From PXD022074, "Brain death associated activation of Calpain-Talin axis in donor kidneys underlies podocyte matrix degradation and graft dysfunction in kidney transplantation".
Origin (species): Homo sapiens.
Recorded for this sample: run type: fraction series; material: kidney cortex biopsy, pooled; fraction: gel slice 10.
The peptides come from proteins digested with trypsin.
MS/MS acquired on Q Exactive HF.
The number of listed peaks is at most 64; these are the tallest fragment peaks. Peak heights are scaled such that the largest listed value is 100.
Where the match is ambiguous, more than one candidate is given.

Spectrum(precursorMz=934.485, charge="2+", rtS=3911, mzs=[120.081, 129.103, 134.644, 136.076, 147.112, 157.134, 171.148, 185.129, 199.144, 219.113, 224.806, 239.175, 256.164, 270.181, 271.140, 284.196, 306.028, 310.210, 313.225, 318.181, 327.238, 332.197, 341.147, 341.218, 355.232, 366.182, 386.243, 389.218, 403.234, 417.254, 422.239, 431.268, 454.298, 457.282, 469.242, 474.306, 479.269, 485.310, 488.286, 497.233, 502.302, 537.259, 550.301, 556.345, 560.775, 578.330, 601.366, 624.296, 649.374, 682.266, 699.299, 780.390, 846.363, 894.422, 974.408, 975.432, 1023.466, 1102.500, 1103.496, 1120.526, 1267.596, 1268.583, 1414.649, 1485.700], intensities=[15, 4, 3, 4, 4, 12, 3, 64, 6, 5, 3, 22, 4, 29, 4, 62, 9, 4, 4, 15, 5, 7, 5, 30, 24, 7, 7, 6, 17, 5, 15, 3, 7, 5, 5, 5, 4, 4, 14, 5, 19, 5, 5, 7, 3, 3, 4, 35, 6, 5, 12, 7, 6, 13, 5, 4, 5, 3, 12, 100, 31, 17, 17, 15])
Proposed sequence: IAVVAFFPENGVSDFQK (very high, 99%)
PTMs: none
Elemental formula: C88H130N20O25
Intensity explained: 68%
Protein: Threonine synthase-like 1 (THNSL1, Q8IYQ7)
Residues: 401-417
Protein's organism: Homo sapiens
Order taken from the database: I1-A2, G11-V12, F15-Q16
Peak identities:
imm F: 120.08
y1-H2O: 129.10
y1: 147.11
a2: 157.13
internal-VV-CO: 171.15
b2: 185.13
internal-VV: 199.14
internal-AF: 219.11
internal-AVV: 270.18
internal-NGV: 271.14
b3: 284.20
internal-VAF: 318.18
internal-PEN: 341.15
internal-AVVA: 341.22
internal-AFF: 366.18
y3: 422.24
b5: 454.30
internal-PENGV: 497.23
y4: 537.26
y10^2+: 560.78
b6: 601.37
y5: 624.30
y7: 780.39
y8: 894.42
y9: 1023.47
y10-H2O: 1102.50
y10-NH3: 1103.50
y10: 1120.53
y11: 1267.60
y12: 1414.65
y13: 1485.70